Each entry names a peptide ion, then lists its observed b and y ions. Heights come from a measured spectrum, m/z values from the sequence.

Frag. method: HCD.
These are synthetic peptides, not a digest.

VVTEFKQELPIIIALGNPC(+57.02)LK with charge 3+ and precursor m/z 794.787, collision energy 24
(147.113) 15 [y1],
(199.144) 9 [b2],
(517.280) 25 [y4],
(537.795) 17 [b9++],
(586.322) 32 [b10++],
(631.323) 20 [y5],
(642.864) 53 [b11++],
(688.345) 100 [y6],
(699.406) 91 [b12++],
(755.948) 40 [b13++],
(791.466) 34 [b14++],
(801.429) 57 [y7],
(872.466) 68 [y8],
(985.550) 40 [y9],
(1074.583) 39 [b9],
(1284.720) 18 [b11]

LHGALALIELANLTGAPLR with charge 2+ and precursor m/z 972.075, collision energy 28
(175.119) 10 [y1],
(251.150) 82 [b2],
(308.172) 22 [b3],
(379.209) 51 [b4],
(385.256) 50 [y3],
(456.293) 16 [y4],
(492.293) 65 [b5],
(513.309) 36 [y10++],
(513.314) 36 [y5],
(563.330) 82 [b6],
(614.362) 32 [y6],
(676.414) 100 [b7],
(727.446) 12 [y7],
(789.498) 73 [b8],
(841.489) 48 [y8],
(912.526) 62 [y9],
(915.533) 39 [y18++],
(918.541) 41 [b9],
(1025.610) 47 [y10],
(1031.625) 38 [b10],
(1102.662) 30 [b11],
(1154.653) 92 [y11],
(1216.705) 7 [b12],
(1267.737) 80 [y12],
(1329.789) 15 [b13],
(1380.821) 53 [y13],
(1430.837) 10 [b14],
(1451.858) 53 [y14],
(1487.858) 4 [b15],
(1558.895) 13 [b16],
(1564.942) 17 [y15],
(1635.979) 5 [y16],
(1693.001) 33 [y17]

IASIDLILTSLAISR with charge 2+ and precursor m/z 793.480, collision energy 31
(175.119) 7 [y1],
(185.128) 19 [b2],
(262.151) 10 [y2],
(272.160) 20 [b3],
(375.235) 7 [y3],
(385.245) 4 [b4],
(446.272) 12 [y4],
(500.271) 22 [b5],
(559.356) 9 [y5],
(613.356) 15 [b6],
(646.388) 28 [y6],
(726.440) 6 [b7],
(747.436) 59 [y7],
(839.524) 1 [b8],
(860.520) 100 [y8],
(940.571) 1 [b9],
(973.604) 62 [y9],
(1086.688) 27 [y10],
(1201.715) 50 [y11],
(1314.799) 8 [y12],
(1401.831) 14 [y13],
(1472.868) 4 [y14]

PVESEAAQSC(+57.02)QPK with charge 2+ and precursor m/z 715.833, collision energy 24
(147.113) 4 [y1],
(197.128) 72 [b2],
(244.166) 51 [y2],
(326.171) 59 [b3],
(372.224) 10 [y3],
(413.203) 22 [b4],
(532.255) 14 [y4],
(542.246) 38 [b5],
(613.283) 33 [b6],
(617.772) 10 [y11++],
(619.287) 53 [y5],
(667.306) 7 [y12++],
(684.320) 27 [b7],
(747.345) 45 [y6],
(812.378) 20 [b8],
(818.383) 64 [y7],
(889.420) 72 [y8],
(899.411) 5 [b9],
(1018.462) 28 [y9],
(1059.441) 4 [b10],
(1105.494) 65 [y10],
(1187.500) 27 [b11],
(1234.537) 100 [y11],
(1333.605) 10 [y12]

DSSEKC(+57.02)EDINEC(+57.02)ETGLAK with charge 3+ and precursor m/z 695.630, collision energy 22
(147.113) 19 [y1],
(203.066) 22 [b2],
(218.150) 33 [y2],
(331.234) 6 [y3],
(388.255) 18 [y4],
(389.692) 16 [y7++],
(418.658) 2 [b7++],
(419.141) 5 [b4],
(454.213) 19 [y8++],
(476.172) 50 [b8++],
(489.303) 32 [y5],
(511.235) 56 [y9++],
(532.714) 18 [b9++],
(547.236) 4 [b5],
(567.777) 11 [y10++],
(589.735) 23 [b10++],
(618.346) 46 [y6],
(654.256) 41 [b11++],
(707.266) 6 [b6],
(778.376) 94 [y7],
(833.874) 9 [y14++],
(836.309) 15 [b7],
(898.396) 4 [y15++],
(907.419) 66 [y8],
(934.370) 7 [b16++],
(941.911) 25 [y16++],
(951.336) 100 [b8],
(969.888) 4 [b17++],
(1021.462) 76 [y9],
(1064.420) 49 [b9],
(1134.546) 4 [y10],
(1178.463) 12 [b10],
(1307.506) 7 [b11]

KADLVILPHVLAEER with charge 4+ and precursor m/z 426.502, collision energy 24
(175.119) 1 [y1],
(200.139) 1 [b2],
(252.624) 1 [y4++],
(264.163) 1 [b5++],
(304.162) 5 [y2],
(315.166) 3 [b3],
(317.507) 1 [y8+++],
(320.705) 1 [b6++],
(355.201) 1 [y9+++],
(358.701) 1 [y6++],
(362.894) 1 [b10+++],
(377.247) 1 [b7++],
(392.896) 2 [y10+++],
(425.919) 1 [y11+++],
(427.230) 29 [y7++],
(428.250) 42 [b4],
(433.204) 2 [y3],
(475.756) 100 [y8++],
(494.303) 1 [b9++],
(501.956) 1 [y13+++],
(504.241) 4 [y4],
(510.296) 1 [b14+++],
(527.319) 23 [b5],
(532.298) 23 [y9++],
(543.837) 1 [b10++],
(588.840) 30 [y10++],
(600.379) 1 [b11++],
(617.325) 8 [y5],
(635.898) 1 [b12++],
(638.375) 1 [y11++],
(640.403) 13 [b6],
(716.394) 8 [y6],
(753.487) 1 [b7],
(853.453) 2 [y7],
(950.505) 4 [y8]

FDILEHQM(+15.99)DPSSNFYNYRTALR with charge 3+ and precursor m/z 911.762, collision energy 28
(175.119) 7 [y1],
(263.103) 6 [b2],
(376.187) 13 [b3],
(489.271) 2 [b4],
(618.313) 3 [b5],
(702.855) 4 [y11++],
(755.372) 7 [b6],
(794.897) 100 [y13++],
(852.410) 10 [y14++],
(883.431) 9 [b7],
(925.928) 12 [y15++],
(989.957) 15 [y16++],
(1058.487) 14 [y17++],
(1123.008) 8 [y18++],
(1145.493) 13 [b9],
(1179.550) 2 [y19++]

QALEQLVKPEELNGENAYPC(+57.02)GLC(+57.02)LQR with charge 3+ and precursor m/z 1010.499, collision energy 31
(175.119) 8 [y1],
(200.103) 10 [b2],
(303.178) 5 [y2],
(313.187) 12 [b3],
(416.262) 3 [y3],
(442.230) 7 [b4],
(502.244) 24 [y8++],
(570.288) 3 [b5],
(576.292) 7 [y4],
(583.776) 5 [y9++],
(683.372) 5 [b6],
(689.376) 2 [y5],
(746.398) 11 [y6],
(769.348) 3 [y13++],
(782.441) 7 [b7],
(906.428) 11 [y7],
(932.476) 4 [b17++],
(1003.481) 100 [y8],
(1166.545) 16 [y9],
(1237.582) 7 [y10],
(1351.625) 6 [y11],
(1537.689) 3 [y13]

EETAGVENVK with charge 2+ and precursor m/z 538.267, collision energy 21
(147.113) 14 [y1],
(246.181) 4 [y2],
(259.092) 20 [b2],
(358.701) 5 [y7++],
(360.140) 6 [b3],
(360.224) 7 [y3],
(409.224) 21 [y8++],
(473.746) 4 [y9++],
(489.267) 62 [y4],
(587.267) 3 [b6],
(588.335) 14 [y5],
(645.357) 100 [y6],
(716.394) 28 [y7],
(817.441) 37 [y8]